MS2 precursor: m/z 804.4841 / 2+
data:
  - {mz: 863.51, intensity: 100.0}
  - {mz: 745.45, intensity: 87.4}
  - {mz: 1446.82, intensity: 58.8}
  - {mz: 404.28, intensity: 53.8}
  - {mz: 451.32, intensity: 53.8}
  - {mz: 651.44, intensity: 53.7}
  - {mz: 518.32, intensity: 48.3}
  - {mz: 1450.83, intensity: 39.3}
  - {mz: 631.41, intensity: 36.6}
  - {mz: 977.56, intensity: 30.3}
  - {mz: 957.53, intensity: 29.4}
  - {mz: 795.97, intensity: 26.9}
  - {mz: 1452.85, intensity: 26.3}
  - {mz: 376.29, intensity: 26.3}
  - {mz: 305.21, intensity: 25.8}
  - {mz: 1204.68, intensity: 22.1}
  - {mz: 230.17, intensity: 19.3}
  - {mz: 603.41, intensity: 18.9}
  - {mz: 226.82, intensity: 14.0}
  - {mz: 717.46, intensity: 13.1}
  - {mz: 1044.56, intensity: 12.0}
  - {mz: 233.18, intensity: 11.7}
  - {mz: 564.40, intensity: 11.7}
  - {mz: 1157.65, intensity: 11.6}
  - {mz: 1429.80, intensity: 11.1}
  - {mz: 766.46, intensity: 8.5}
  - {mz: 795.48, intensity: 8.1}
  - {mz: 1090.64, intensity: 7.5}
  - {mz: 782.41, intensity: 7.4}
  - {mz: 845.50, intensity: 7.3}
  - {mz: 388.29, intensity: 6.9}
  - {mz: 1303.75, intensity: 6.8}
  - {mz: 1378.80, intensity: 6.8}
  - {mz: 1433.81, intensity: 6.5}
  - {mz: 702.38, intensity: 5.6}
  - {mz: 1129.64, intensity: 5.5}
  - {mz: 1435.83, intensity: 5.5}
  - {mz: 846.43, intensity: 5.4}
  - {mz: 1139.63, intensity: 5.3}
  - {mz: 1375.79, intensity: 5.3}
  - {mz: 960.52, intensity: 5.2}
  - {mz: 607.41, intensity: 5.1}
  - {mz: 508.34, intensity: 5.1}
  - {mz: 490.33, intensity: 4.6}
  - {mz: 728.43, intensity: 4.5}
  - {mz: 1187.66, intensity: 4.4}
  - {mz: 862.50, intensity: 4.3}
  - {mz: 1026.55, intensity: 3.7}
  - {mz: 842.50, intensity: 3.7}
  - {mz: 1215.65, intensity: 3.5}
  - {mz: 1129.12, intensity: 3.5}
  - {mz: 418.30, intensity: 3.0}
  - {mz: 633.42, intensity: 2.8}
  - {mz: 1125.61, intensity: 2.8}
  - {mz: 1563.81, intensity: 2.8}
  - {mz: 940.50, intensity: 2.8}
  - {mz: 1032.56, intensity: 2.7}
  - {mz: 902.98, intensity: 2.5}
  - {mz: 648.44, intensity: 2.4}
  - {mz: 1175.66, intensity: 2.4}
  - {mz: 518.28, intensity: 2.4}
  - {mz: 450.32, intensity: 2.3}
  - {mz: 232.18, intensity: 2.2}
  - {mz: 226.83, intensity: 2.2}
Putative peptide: [+304.2071]-VNLNPDSLK[+304.2071] (99%)
Modifications: a TMTpro tag on the N-terminus and a TMTpro tag on K9; Formula: C59[13C]14H124N14[15N]4O21; Theoretical neutral mass: 1606.9540 Da; Mass error: -0.2 ppm; Share of listed intensity explained: 71%; Bonds covered: 8 of 8; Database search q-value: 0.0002; Neutral mass: 1606.954 Da; Order taken from the database: none
Peak assignments: y5 (863.51), b4 (745.45), b1 (404.28), y1 (451.32), y3 (651.44), b2 (518.32), b3 (631.41), y6 (977.56), b6 (957.53), precursor-NH3²⁺ (795.97), a1 (376.29), cleaved tag (305.21), y8 (1204.68), a3 (603.41), a4 (717.46), b7 (1044.56), y2 (564.40), b8 (1157.65), y4 (766.46), precursor-H2O²⁺ (795.48), y7 (1090.64), y5-H2O (845.50), b8-H2O (1139.63), y6-NH3 (960.52), a2 (490.33), b4-NH3 (728.43), y8-NH3 (1187.66), b7-H2O (1026.55), b5 (842.50), y3-H2O (633.42), b6-NH3 (940.50)

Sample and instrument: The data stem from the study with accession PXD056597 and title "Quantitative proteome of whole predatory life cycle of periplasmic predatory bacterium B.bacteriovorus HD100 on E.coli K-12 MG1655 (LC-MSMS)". The sample was sourced from Bdellovibrio bacteriovorus HD100. The sample was digested using trypsin. Recorded on Orbitrap Fusion Lumos.